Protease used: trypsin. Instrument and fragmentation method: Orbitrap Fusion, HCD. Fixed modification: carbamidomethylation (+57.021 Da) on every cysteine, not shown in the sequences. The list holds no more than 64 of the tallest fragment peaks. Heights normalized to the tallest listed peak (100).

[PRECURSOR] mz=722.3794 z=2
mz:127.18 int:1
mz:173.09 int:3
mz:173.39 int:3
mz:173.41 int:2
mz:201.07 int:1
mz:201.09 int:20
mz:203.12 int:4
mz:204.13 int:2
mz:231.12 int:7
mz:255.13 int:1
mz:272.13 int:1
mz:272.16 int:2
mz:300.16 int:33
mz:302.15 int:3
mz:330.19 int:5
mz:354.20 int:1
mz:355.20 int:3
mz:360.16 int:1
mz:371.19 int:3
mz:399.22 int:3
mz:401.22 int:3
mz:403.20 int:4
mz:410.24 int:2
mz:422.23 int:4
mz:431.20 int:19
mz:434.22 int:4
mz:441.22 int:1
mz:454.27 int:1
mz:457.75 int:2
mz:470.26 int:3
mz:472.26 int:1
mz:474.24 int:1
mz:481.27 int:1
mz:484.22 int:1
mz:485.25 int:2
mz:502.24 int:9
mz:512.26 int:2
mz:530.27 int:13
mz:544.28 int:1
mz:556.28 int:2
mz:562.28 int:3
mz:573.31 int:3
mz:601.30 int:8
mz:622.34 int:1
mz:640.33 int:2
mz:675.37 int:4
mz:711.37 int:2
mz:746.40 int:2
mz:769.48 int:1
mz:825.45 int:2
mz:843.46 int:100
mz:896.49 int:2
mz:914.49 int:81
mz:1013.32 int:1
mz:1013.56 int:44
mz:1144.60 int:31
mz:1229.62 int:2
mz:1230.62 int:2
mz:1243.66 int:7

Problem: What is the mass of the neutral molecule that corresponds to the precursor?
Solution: 1442.744 Da, the result of (m/z minus 1.00728) times 2.

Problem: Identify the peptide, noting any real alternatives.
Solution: AEVMVAPALQTEGK - high, 99%

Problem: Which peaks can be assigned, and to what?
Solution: {"204.13": "y2 +GK", "434.22": "y4 +TE", "562.28": "y5 +Q", "675.37": "y6 +L", "746.40": "y7 +A", "843.46": "y8 +P", "422.23": "y8²⁺", "914.49": "y9 +A", "457.75": "y9²⁺", "1013.56": "y10 +V", "1144.60": "y11 +M", "1243.66": "y12 +V", "622.34": "y12²⁺", "201.09": "b2 +AE", "300.16": "b3 +V", "431.20": "b4 +M", "530.27": "b5 +V", "601.30": "b6 +A", "544.28": "y5-H2O", "825.45": "y8-H2O", "896.49": "y9-H2O", "512.26": "b5-H2O", "173.09": "a2", "272.16": "a3", "403.20": "a4", "573.31": "a6", "203.12": "internal VM-CO", "231.12": "internal VM", "302.15": "internal MVA", "330.19": "internal VMV", "360.16": "internal EVM", "401.22": "internal VMVA", "410.24": "internal PALQ", "640.33": "internal PALQTE"}

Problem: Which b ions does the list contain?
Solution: b2, b3, b4, b5 and b6.

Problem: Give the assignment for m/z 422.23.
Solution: The m/z 422.23 peak is y8²⁺, meaning the last 8 residues (PALQTEGK), charge 2+.

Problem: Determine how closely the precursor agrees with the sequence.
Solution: Taking 722.3792 as the calculated m/z, the error equals +0.2 ppm.

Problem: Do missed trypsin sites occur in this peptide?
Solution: No missed cleavages.